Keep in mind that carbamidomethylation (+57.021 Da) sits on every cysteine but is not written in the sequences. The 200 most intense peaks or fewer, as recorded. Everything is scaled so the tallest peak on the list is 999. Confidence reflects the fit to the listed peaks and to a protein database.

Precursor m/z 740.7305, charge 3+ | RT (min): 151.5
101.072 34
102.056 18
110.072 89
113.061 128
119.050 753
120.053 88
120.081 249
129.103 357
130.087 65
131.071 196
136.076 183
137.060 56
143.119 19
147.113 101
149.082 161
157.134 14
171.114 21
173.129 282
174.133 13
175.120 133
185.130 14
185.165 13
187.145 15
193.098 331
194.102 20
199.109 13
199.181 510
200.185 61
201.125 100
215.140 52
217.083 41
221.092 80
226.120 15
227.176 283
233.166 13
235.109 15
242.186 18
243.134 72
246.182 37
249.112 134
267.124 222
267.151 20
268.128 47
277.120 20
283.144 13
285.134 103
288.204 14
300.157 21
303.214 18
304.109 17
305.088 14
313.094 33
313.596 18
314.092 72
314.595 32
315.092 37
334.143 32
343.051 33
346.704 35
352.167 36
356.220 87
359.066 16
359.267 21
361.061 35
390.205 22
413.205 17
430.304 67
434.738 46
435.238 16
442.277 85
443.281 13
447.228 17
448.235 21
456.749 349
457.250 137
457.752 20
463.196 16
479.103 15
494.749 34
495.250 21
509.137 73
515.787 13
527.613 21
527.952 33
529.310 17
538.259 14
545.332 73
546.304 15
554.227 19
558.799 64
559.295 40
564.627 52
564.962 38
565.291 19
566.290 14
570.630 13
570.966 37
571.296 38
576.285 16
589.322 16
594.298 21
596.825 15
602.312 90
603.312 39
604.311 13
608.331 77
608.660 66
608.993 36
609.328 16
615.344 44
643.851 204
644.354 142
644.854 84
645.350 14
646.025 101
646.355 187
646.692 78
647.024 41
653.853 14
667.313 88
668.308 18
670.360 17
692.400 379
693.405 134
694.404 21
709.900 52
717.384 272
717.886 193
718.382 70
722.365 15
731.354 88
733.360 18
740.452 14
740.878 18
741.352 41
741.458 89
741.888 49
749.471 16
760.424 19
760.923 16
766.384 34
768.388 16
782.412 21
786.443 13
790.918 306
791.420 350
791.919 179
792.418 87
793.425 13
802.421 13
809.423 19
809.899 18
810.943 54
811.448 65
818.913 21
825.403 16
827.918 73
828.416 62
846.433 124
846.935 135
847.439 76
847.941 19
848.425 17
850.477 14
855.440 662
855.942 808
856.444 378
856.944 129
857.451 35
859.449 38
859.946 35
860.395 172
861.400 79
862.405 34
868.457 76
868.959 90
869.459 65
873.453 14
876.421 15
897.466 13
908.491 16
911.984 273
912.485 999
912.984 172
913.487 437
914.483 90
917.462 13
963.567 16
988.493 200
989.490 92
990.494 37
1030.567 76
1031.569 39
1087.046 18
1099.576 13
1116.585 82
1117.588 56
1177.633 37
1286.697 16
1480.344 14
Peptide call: QRILEFFGLKKEECPAVR
Probability correct: 90%
Runners-up: none
Mods: only the fixed ones; Elemental formula: C100H162N28O27S; Calculated monoisotopic mass: 2219.1885 Da; Matched intensity: 37%; Bonds covered: 13 of 17; Species: Homo sapiens; Neutral mass: 2219.170 Da; Order not fixed by the main ion series: Q1-I3, P15-V17
Peak labels: 175.120 -> y1; 442.277 -> y4; 602.312 -> y5; 731.354 -> y6; 860.395 -> y7; 988.493 -> y8; 494.749 -> y8^2; 1116.585 -> y9; 558.799 -> y9^2; 615.344 -> y10^2; 1286.697 -> y11; 643.851 -> y11^2; 717.384 -> y12^2; 790.918 -> y13^2; 855.440 -> y14^2; 911.984 -> y15^2; 782.412 -> y13-NH3^2; 846.433 -> y14-H2O^2; 101.072 -> a1; 352.167 -> FFG internal; 356.220 -> ILE internal; 390.205 -> LEF internal; 102.056 -> E immonium; 120.081 -> F immonium; 443.281 -> y4+i; 495.250 -> y8^2+i; 559.295 -> y9^2+i; 603.312 -> y5+i; 604.311 -> y5+2i; 644.354 -> y11^2+i; 644.854 -> y11^2+2i; 645.350 -> y11^2+3i; 717.886 -> y12^2+i; 718.382 -> y12^2+2i; 791.420 -> y13^2+i; 791.919 -> y13^2+2i; 792.418 -> y13^2+3i; 846.935 -> y14-H2O^2+i; 847.439 -> y14-H2O^2+2i; 847.941 -> y14-H2O^2+3i; 855.942 -> y14^2+i; 856.444 -> y14^2+2i; 856.944 -> y14^2+3i; 861.400 -> y7+i; 862.405 -> y7+2i; 989.490 -> y8+i; 990.494 -> y8+2i; 1117.588 -> y9+i

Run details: The sample was taken from Homo sapiens. Tandem mass spectra were obtained by HCD.